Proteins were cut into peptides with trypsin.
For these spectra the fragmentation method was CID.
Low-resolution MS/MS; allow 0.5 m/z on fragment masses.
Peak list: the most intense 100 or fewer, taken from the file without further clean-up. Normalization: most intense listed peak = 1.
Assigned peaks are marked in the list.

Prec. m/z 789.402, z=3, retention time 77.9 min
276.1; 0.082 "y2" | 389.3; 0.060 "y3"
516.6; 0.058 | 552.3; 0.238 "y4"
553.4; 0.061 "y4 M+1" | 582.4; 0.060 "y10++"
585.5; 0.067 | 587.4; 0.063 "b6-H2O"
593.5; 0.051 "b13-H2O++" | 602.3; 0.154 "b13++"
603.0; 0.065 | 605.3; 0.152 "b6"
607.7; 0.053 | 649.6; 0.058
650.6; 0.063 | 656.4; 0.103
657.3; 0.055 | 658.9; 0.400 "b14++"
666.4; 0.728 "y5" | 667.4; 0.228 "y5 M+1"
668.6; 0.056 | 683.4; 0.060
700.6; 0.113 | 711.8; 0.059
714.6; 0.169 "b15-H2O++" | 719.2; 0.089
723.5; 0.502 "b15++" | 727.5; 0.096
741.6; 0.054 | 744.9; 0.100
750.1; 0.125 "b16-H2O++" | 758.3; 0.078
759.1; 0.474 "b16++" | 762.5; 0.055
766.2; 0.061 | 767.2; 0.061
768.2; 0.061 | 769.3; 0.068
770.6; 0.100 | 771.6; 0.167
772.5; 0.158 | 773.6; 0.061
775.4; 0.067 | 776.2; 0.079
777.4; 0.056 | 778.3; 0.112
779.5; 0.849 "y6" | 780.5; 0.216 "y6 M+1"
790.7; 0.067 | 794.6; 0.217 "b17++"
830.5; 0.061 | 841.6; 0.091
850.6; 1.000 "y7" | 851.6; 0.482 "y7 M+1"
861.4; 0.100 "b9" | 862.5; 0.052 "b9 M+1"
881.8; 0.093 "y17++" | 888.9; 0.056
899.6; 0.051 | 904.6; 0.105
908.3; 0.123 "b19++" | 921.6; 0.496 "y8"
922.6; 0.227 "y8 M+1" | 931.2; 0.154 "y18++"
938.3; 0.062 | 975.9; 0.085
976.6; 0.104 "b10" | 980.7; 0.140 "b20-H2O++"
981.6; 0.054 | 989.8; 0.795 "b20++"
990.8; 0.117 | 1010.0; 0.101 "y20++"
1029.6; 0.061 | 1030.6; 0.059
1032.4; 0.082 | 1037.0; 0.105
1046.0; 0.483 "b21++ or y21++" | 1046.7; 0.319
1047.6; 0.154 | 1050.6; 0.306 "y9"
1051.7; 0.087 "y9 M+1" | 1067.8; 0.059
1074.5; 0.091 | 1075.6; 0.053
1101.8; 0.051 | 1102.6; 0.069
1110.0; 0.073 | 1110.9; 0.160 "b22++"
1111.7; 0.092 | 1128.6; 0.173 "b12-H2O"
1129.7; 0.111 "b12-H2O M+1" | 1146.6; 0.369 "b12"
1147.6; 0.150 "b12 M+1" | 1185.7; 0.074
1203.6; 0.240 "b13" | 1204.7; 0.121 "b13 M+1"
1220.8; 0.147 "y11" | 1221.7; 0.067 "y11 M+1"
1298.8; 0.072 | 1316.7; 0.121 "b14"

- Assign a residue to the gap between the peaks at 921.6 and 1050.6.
  That is a gap of 129.0, so it matches glutamate (E) (residue mass 129.0).

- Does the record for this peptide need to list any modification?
  Modifications to report: none.

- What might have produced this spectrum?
  * FEAGTVNAADAVGLEAAINYIEK | very strong

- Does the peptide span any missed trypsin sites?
  No, none.